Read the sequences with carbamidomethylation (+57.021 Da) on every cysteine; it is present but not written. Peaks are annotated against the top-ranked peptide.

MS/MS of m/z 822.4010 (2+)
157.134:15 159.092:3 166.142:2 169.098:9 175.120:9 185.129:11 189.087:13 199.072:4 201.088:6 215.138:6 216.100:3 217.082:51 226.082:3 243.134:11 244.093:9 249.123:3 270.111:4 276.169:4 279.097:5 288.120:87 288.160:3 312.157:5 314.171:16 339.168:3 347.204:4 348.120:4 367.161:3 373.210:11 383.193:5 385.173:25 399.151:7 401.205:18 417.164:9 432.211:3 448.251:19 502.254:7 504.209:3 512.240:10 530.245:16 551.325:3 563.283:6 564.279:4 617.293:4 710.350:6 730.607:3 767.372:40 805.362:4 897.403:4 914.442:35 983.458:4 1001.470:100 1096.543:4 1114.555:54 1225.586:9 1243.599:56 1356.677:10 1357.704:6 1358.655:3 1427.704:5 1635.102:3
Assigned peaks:
157.134 → int(AI-CO)
175.120 → y1
185.129 → int(AI)
189.087 → a2
199.072 → b2-H2O
201.088 → int(EA)
215.138 → int(IE-CO)
217.082 → b2
243.134 → int(IE)
270.111 → b3-H2O
276.169 → y2
288.120 → b3
314.171 → int(EAI)
347.204 → y3
373.210 → a4
383.193 → b4-H2O
401.205 → b4
448.251 → y4
502.254 → a5
512.240 → b5-H2O
530.245 → b5
563.283 → y5
710.350 → y6
767.372 → y7
897.403 → y8-NH3
914.442 → y8
983.458 → y9-H2O
1001.470 → y9
1096.543 → y10-H2O
1114.555 → y10
1225.586 → y11-H2O
1243.599 → y11
1356.677 → y12
1427.704 → y13
Proposed peptide: SEAIEISFGFDTATR [very strong]
Modifications: none
Elemental formula: C72H110N18O26
Share of listed intensity explained: 83%
Bond coverage: 13 of 14
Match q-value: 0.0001

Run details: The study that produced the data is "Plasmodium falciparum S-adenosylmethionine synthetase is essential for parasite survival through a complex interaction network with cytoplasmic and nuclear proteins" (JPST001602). The sample: organism: Plasmodium falciparum; strain: NF54; extract: streptavidin pull-down of biotinylated proteins; method: nanoLC-MS/MS Orbitrap Exploris 480 DDA positive mode. Proteins were proteolysed with trypsin. MS2 fragmentation method: HCD.